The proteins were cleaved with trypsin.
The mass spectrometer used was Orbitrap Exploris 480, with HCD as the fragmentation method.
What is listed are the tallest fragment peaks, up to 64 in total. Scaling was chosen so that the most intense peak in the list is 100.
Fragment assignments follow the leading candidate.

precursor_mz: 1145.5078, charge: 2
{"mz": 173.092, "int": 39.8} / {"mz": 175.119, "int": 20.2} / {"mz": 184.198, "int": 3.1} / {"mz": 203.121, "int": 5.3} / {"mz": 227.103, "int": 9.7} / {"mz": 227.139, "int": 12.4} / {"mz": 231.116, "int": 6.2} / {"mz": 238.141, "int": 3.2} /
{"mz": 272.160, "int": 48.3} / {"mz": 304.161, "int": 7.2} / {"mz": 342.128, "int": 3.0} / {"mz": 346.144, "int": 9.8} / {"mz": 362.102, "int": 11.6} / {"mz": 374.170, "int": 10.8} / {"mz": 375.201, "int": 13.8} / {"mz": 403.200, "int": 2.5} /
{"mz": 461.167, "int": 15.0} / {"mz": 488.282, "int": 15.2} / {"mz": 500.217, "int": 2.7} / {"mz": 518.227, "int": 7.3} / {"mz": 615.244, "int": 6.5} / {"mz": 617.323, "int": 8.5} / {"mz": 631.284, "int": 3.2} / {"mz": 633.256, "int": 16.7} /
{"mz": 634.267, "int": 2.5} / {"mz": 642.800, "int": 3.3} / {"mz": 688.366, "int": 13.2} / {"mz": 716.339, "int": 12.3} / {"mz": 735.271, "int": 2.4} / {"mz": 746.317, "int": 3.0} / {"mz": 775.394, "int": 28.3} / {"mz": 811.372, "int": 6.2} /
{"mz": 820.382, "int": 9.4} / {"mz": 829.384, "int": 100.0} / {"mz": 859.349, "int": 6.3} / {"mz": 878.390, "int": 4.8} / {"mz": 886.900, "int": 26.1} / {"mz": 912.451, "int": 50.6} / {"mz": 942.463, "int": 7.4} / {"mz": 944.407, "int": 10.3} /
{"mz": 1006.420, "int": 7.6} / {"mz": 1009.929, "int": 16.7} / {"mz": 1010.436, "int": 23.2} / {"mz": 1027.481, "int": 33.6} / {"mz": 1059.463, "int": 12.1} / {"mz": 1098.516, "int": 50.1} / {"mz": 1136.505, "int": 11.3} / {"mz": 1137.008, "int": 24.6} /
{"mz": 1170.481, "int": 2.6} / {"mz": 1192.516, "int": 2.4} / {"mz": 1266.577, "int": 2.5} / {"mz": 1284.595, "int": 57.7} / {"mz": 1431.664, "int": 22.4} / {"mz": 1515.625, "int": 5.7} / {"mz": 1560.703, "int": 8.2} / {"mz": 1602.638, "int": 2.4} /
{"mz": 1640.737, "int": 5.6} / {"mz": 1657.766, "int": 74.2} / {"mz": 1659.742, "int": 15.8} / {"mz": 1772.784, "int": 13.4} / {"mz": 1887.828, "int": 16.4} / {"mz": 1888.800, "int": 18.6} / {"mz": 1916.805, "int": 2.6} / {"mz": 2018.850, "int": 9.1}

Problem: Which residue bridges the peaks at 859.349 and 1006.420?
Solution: The spacing of 147.071 matches phenylalanine (F), whose residue mass is 147.068.

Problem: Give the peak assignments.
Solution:
175.119 → y1+
304.161 → y2+
375.201 → y3+
488.282 → y4+
617.323 → y5+
688.366 → y6+
775.394 → y7+
912.451 → y8+
1027.481 → y9+
1098.516 → y10+
1284.595 → y11+
642.800 → y11++
1431.664 → y12+
716.339 → y12++
1560.703 → y13+
1657.766 → y14+
829.384 → y14++
1772.784 → y15+
886.900 → y15++
1887.828 → y16+
944.407 → y16++
2018.850 → y17+
1009.929 → y17++
1059.463 → y18++
173.092 → b2+
272.160 → b3+
403.200 → b4+
518.227 → b5+
633.256 → b6+
859.349 → b8+
1006.420 → b9+
1515.625 → b13+
1602.638 → b14+
1266.577 → y11-H2O+
1640.737 → y14-NH3+
820.382 → y14-H2O++
878.390 → y15-NH3++
500.217 → b5-H2O+
615.244 → b6-H2O+
1136.505 → precursor-H2O++
203.121 → internal VM-CO
227.103 → internal PE
231.116 → internal VM
342.128 → internal DPE
346.144 → internal VMD
362.102 → internal MDD
374.170 → internal PEF
461.167 → internal VMDD
631.284 → internal PEFWA
746.317 → internal PEFWAD
1010.436 → y17++ M+1
1137.008 → precursor-H2O++ M+1

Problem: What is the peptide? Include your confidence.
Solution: TAVMDDPEFWADHSAELAER
Assignment confidence: 0.99

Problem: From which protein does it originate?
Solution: Polyamine ABC trasnporter, periplasmic polyamine-binding protein (Pden_2151, A1B3Z9), residues 333 to 352.